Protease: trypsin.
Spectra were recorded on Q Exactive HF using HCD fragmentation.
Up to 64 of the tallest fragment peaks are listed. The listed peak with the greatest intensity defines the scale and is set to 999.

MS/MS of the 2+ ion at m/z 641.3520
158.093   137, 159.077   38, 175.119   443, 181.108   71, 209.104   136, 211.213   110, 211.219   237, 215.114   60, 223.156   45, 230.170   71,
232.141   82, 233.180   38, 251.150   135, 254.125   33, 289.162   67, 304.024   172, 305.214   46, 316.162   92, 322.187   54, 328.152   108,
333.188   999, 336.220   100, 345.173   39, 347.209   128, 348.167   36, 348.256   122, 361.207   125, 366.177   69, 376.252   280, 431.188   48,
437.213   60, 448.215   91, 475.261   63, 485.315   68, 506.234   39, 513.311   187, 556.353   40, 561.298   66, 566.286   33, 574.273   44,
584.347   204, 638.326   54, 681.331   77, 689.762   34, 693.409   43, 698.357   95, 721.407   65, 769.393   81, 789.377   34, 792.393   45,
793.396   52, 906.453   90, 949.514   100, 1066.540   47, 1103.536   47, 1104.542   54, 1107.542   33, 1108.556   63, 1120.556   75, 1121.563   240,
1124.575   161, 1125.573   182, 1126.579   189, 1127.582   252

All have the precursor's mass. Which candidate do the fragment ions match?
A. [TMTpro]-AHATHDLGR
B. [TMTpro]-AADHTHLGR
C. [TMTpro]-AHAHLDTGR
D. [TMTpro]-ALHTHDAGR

C, that is, [TMTpro]-AHAHLDTGR.

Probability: 99%
Matched peaks: y1+ (175.119), y2+ (232.141), y3+ (333.188), y4+ (448.215), y5+ (561.298), y6+ (698.357), y7+ (769.393), y8+ (906.453), b1+ (376.252), b2+ (513.311), b3+ (584.347), b4+ (721.407), b4++ (361.207), b6+ (949.514), b6++ (475.261), y1-NH3+ (158.093), y2-NH3+ (215.114), y3-NH3+ (316.162), y4-NH3+ (431.188), y6-NH3+ (681.331), a1+ (348.256), a2+ (485.315), a3+ (556.353), a4+ (693.409), TG internal (159.077), HA-CO internal (181.108), HA internal (209.104), HL-CO internal (223.156), HL internal (251.150), AHL internal (322.187), HLD internal (366.177), AHLD internal (437.213), whole tag (305.214)